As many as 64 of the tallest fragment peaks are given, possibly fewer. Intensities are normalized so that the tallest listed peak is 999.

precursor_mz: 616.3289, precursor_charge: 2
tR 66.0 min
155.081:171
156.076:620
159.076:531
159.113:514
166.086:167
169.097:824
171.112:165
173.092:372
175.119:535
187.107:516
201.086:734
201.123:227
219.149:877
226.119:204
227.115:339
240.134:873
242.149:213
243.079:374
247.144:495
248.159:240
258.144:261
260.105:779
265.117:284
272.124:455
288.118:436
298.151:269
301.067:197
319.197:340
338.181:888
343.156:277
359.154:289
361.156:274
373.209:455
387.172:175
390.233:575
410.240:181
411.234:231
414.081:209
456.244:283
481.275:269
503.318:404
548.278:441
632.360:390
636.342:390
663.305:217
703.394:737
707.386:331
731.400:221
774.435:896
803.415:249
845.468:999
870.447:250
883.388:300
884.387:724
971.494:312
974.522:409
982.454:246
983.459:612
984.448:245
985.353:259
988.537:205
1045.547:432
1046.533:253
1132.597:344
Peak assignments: 248.159 = y(2) +TK; 319.197 = y(3) +A; 390.233 = y(4) +A; 503.318 = y(5) +I; 632.360 = y(6) +E; 703.394 = y(7) +A; 774.435 = y(8) +A; 845.468 = y(9) +A; 974.522 = y(10) +E; 1045.547 = y(11) +A; 1132.597 = y(12) +S; 187.107 = b(2) +VS; 258.144 = b(3) +A; 373.209 = y(4)-NH3; 169.097 = b(2)-H2O; 240.134 = b(3)-H2O; 159.113 = a(2); 272.124 = internal AEA; 288.118 = internal SAE; 359.154 = internal SAEA
Candidates:
#1 VSAEAAAEIAATK | 0.99
Formula: C52H90N14O20; Calculated monoisotopic mass: 1230.6456 Da; Precursor error: -1.9 ppm; Protein: S-adenosylmethionine:tRNA ribosyltransferase-isomerase (queA, Q5LRA3); Residues the ladder does not order: T12-K13
Further peaks fit a co-eluting peptide: FVVGYDGSAASR (2+, m/z 614.80): 175.119 = y(1); 247.144 = b(2); 548.278 = y(6); 663.305 = y(7); 883.388 = y(9); 982.454 = y(10)

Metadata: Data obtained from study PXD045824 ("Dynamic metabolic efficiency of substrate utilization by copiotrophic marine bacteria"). Species in the dataset: Alteromonas macleodii and Ruegeria pomeroyi DSS-3. Conditions of this sample: strain: DSS-3; material: cells; medium: acetate. Digested with trypsin. MS used: Orbitrap Fusion.